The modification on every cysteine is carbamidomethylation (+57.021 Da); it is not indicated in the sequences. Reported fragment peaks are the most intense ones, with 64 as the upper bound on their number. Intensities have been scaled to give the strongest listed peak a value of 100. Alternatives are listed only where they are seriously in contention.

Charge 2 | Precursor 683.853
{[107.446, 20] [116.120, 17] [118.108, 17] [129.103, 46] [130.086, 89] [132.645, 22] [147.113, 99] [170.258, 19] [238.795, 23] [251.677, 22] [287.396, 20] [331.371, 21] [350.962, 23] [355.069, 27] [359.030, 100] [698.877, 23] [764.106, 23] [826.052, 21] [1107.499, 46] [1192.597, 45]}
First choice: not identified
Precursor neutral mass: 1365.691 Da

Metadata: Sample organism: Borreliella burgdorferi. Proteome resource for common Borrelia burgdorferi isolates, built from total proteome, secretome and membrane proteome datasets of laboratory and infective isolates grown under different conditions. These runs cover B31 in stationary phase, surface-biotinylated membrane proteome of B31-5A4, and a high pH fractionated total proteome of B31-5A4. The sample: strain: B31-5A4; method: Q Exactive.